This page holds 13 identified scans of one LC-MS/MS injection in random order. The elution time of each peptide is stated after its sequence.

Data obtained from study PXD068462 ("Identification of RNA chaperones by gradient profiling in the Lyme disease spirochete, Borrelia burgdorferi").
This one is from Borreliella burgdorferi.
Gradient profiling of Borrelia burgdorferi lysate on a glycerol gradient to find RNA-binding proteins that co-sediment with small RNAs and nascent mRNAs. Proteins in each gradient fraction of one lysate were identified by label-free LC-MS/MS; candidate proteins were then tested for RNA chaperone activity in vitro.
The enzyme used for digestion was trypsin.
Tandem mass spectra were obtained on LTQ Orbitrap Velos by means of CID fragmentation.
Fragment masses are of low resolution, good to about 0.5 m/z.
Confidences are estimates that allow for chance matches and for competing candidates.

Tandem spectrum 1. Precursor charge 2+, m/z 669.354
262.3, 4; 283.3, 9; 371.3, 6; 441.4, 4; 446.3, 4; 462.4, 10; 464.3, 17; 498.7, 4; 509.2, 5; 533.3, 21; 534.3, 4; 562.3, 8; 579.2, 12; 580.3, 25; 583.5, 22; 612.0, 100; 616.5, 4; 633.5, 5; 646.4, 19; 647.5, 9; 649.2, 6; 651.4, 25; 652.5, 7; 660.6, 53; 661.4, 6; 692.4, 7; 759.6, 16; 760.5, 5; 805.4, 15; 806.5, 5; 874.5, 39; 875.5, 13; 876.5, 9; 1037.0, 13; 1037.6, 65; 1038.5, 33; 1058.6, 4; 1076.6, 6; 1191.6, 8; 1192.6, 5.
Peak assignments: y2 262.3; b3-H2O 283.3; y7-H2O(2+) 371.3; b4-H2O 446.3; y4 462.4; b4 464.3; y5 533.3; y5 isotope 534.3; b5-NH3 562.3; b5 579.2; y10(2+) 583.5; y11(2+) 612.0; y6 646.4; y6 isotope 647.5; precursor-H2O(2+) 660.6; b6 692.4; y7 759.6; y7 isotope 760.5; b7 805.4; b7 isotope 806.5; y8 874.5; y8 isotope 875.5; y9 1037.6; y9 isotope 1038.5; b10-H2O 1058.6; b10 1076.6; b11 1191.6; b11 isotope 1192.6
Assignment: DGKYDLIATVDK (90%)
Recorded at 57.7 min

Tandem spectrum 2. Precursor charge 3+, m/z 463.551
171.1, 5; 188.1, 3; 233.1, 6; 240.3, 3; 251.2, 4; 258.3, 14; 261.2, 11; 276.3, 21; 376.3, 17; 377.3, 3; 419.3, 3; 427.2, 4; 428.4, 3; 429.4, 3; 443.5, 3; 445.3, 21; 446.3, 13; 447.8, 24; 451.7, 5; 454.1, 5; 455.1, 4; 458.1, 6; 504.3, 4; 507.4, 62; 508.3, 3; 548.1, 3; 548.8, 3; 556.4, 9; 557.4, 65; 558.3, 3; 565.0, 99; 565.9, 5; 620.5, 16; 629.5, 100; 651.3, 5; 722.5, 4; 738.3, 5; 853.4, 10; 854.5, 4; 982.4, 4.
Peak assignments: a2 233.1; y2-H2O 258.3; b2 261.2; y2 276.3; b3 376.3; b3 isotope 377.3; b7(2+) 443.5; y4 504.3; y8(2+) 507.4; b9(2+) 557.4; y9(2+) 565.0; y10-H2O(2+) 620.5; y10(2+) 629.5; y5 651.3; y6 722.5; b6 738.3
Assignment: MEDYKAFLDEK (99%)
Recorded at 59.9 min

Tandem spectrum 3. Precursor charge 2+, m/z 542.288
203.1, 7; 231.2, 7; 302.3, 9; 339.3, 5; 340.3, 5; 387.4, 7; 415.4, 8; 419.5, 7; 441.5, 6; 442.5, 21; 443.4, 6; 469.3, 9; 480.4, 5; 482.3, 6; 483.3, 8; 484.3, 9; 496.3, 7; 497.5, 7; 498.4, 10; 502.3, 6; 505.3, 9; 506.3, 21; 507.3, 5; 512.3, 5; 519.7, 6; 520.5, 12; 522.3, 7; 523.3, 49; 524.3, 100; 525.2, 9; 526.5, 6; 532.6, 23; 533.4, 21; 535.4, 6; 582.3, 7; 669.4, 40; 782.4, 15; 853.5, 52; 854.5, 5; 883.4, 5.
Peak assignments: a2 203.1; b2 231.2; b3 302.3; a4 387.4; b4 415.4; y3 469.3; b5-H2O 484.3; b5 502.3; y4 582.3; y5 669.4; y6 782.4; y7 853.5; y7 isotope 854.5
Assignment: VMAISLYMR (99%)
Recorded at 73.2 min

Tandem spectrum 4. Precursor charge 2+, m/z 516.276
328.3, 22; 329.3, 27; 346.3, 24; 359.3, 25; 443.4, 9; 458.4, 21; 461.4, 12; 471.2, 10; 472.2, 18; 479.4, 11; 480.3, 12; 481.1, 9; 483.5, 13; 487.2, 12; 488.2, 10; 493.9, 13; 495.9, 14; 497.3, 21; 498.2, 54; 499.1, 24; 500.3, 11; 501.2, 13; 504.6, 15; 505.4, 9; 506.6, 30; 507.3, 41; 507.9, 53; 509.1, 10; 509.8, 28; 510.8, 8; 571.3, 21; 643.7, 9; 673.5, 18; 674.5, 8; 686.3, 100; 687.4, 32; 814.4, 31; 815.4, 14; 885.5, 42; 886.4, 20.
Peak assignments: y3-H2O or y6-H2O(2+) 328.3; y3 346.3; b3 359.3; b4 458.4; y4 461.4; precursor-H2O(2+) 507.3; b5 571.3; y6 673.5; y6 isotope 674.5; b6 686.3; b6 isotope 687.4; b7 814.4; b7 isotope 815.4; b8 885.5; b8 isotope 886.4
Assignment: RSDVLDQAK (99%)
Recorded at 32.7 min

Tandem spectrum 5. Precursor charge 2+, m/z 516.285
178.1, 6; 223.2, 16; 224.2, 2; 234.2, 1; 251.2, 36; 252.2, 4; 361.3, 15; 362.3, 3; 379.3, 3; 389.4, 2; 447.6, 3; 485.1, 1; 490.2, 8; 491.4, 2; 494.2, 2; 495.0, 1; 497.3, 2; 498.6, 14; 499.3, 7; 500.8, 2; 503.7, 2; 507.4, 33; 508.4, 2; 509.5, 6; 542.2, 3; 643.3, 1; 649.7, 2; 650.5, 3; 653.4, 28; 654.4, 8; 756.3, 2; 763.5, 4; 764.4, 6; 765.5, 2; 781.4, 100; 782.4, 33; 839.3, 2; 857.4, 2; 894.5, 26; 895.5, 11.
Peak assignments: a2 223.2; b2 251.2; b3-H2O 361.3; b3-H2O isotope 362.3; b3 379.3; y4 490.2; y4 isotope 491.4; precursor-H2O(2+) 507.4; b4 542.2; b5 643.3; y5 653.4; y5 isotope 654.4; y6-H2O 763.5; y6-NH3 764.4; y6-NH3 isotope 765.5; y6 781.4; y6 isotope 782.4; b7 857.4; y7 894.5; y7 isotope 895.5
Assignment: HLQYTLTR (99%)
Recorded at 42.3 min

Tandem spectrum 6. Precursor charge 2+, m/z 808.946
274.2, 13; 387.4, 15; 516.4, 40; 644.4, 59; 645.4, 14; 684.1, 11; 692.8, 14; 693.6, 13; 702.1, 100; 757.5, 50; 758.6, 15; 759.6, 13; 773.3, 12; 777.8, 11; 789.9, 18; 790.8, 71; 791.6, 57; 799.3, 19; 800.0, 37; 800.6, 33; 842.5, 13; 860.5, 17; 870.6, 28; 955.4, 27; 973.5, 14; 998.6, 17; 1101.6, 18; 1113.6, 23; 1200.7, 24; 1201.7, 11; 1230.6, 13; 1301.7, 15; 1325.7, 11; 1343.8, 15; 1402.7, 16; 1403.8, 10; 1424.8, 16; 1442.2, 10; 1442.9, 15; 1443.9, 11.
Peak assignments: y2 274.2; y3 387.4; y4 516.4; y5 644.4; y5 isotope 645.4; y12(2+) 702.1; y6 757.5; y6 isotope 758.6; precursor-H2O(2+) 800.0; b8-H2O 842.5; b8 860.5; y7 870.6; b9 973.5; y8 998.6; b10 1101.6; y9 1113.6; y10 1200.7; y10 isotope 1201.7; b11 1230.6; y11 1301.7; b12-H2O 1325.7; b12 1343.8; y12 1402.7; y12 isotope 1403.8; b13-H2O 1424.8; b13 1442.9; b13 isotope 1443.9
Assignment: TITTSDQLLQELVR (99%)
Recorded at 82.6 min

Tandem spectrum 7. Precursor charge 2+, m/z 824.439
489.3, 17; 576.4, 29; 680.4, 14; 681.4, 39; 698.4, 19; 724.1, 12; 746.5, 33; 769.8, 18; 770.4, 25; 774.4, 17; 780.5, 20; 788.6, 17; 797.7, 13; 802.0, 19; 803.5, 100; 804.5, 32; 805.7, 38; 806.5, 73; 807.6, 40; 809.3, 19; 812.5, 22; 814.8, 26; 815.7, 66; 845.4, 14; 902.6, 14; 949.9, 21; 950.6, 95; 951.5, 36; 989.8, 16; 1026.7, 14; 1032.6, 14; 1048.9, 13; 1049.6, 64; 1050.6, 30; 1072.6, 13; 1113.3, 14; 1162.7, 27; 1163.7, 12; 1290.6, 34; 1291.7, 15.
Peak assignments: y4 489.3; y5 576.4; b7-H2O 680.4; b7-NH3 681.4; b7 698.4; y7 746.5; y8 803.5; y8 isotope 804.5; precursor-H2O(2+) 815.7; b8 845.4; b9 902.6; y9 950.6; y9 isotope 951.5; y10-NH3 1032.6; y10 1049.6; y10 isotope 1050.6; b11 1072.6; y11 1162.7; y11 isotope 1163.7; y12 1290.6; y12 isotope 1291.7
Assignment: GNSVQIVFGGLSDNIK (99%)
Recorded at 77.3 min

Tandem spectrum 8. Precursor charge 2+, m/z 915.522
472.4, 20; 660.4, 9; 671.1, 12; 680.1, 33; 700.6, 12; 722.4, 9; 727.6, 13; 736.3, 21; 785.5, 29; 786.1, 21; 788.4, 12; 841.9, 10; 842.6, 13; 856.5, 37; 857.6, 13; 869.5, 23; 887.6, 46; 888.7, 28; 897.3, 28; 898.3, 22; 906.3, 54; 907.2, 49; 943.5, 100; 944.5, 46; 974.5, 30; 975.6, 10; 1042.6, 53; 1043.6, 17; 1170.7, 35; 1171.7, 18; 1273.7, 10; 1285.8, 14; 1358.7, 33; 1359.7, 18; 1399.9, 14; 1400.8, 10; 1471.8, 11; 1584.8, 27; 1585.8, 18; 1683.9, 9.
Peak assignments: y4 472.4; b6 660.4; b13(2+) 680.1; y13(2+) 700.6; y15(2+) 785.5; b7 788.4; y8 856.5; y8 isotope 857.6; b8-H2O 869.5; b8 887.6; b8 isotope 888.7; precursor-H2O(2+) 906.3; y9 943.5; y9 isotope 944.5; b9 974.5; b9 isotope 975.6; y10 1042.6; y10 isotope 1043.6; y11 1170.7; y11 isotope 1171.7; y12 1285.8; b13 1358.7; b13 isotope 1359.7; y13 1399.9; y13 isotope 1400.8; b14 1471.8; b15 1584.8; b15 isotope 1585.8; b16 1683.9
Assignment: FLGLNDKVSPTADLIVK (99%)
Recorded at 78.0 min

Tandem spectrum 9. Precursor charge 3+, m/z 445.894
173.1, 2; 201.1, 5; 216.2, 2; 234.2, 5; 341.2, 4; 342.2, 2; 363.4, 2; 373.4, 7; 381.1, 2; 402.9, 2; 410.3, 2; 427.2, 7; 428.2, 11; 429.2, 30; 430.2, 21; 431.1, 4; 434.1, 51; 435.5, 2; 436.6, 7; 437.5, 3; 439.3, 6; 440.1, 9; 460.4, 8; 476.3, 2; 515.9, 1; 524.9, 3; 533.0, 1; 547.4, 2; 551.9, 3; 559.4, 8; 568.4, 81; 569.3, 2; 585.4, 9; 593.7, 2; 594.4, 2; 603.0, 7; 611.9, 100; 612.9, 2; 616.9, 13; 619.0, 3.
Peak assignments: a2 173.1; b2 201.1; y2 234.2; precursor-H2O(3+) 440.1; y8(2+) 460.4; y4 476.3; y9(2+) 524.9; b10(2+) 551.9; y10(2+) 568.4; y11(2+) 611.9
Assignment: ISSEDKEAIESK (99%)
Recorded at 31.9 min

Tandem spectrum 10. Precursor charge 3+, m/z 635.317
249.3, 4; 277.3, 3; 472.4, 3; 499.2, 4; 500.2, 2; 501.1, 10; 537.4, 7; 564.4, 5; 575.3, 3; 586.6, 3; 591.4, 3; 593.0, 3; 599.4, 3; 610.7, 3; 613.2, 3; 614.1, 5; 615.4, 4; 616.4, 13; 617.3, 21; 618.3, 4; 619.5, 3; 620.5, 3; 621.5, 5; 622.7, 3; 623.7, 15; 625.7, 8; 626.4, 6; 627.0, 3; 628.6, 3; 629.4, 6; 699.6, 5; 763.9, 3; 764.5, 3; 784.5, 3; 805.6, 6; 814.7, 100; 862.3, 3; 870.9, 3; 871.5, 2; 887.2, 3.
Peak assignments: b2 277.3; b5 621.5; y11(2+) 699.6; y12(2+) 763.9; y13(2+) 814.7
Assignment: YLTENVFNKYDQEKL (99%)
Recorded at 68.8 min

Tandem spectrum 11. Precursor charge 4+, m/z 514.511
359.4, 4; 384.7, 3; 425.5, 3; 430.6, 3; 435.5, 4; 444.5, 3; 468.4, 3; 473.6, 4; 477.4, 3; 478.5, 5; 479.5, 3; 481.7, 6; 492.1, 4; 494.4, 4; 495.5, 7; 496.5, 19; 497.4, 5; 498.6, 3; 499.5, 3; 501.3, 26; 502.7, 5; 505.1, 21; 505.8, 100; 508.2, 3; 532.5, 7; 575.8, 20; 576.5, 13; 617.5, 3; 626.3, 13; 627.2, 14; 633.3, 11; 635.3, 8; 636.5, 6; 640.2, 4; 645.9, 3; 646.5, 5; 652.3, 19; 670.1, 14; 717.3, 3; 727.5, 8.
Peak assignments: y4 477.4; y11(2+) 575.8; y12(2+) 626.3; y17(3+) 633.3; y6 635.3; y18(3+) 652.3; y13(2+) 670.1; b6 717.3
Assignment: TGKWEDSTSTLTISADSKK (99%)
Recorded at 51.7 min

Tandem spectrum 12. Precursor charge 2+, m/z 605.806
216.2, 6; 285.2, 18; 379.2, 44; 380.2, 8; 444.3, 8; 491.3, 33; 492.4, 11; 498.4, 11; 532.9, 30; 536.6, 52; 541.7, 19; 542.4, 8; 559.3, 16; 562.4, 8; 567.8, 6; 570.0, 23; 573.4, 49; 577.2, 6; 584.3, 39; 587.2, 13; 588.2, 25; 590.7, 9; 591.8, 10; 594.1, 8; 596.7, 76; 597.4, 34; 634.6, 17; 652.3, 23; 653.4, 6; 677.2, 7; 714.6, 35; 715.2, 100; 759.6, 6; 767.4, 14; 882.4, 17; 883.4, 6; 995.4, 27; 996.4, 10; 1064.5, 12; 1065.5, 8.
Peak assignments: b2 216.2; b4 444.3; y8(2+) 498.4; b9(2+) 532.9; b5-NH3 542.4; b5 559.3; y9(2+) 562.4; precursor-H2O(2+) 596.7; y5 652.3; y5 isotope 653.4; y6 767.4; y7 882.4; y7 isotope 883.4; y8 995.4; y8 isotope 996.4; b9 1064.5; b9 isotope 1065.5
Assignment: SKLDDSRFDK (99%)
Recorded at 33.3 min

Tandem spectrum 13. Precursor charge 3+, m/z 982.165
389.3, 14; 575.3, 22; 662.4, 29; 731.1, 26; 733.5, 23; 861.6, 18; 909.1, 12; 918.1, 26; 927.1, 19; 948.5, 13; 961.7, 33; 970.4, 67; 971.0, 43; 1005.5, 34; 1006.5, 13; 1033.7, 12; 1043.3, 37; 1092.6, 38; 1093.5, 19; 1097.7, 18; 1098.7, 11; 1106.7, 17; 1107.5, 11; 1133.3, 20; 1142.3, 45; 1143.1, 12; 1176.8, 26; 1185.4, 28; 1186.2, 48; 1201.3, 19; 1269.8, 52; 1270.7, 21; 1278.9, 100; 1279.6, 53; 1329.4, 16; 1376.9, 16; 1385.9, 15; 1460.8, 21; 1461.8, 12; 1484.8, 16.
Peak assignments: y3 389.3; y4 575.3; y5 662.4; y14(2+) 731.1; y6 733.5; y7 or b17-H2O(2+) 861.6; b18-H2O(2+) 918.1; b18(2+) 927.1; y8 948.5; b19-H2O(2+) 961.7; b19(2+) 970.4; y9 1005.5; y9 isotope 1006.5; b21-H2O(2+) 1033.7; y20(2+) 1043.3; y10 1092.6; y10 isotope 1093.5; b22-H2O(2+) 1097.7; b22(2+) 1106.7; b23-H2O(2+) 1133.3; b23(2+) 1142.3; b24-H2O(2+) 1176.8; b24(2+) 1185.4; y23(2+) 1201.3; b12 or b25-H2O(2+) 1269.8; b25(2+) 1278.9; b26(2+) 1329.4; b27-H2O(2+) 1376.9; b27(2+) 1385.9; y14 1460.8; y14 isotope 1461.8; b14 1484.8
Assignment: TAEELGMQPAKINTPASLSGSQASWTLR (99%)
Recorded at 73.6 min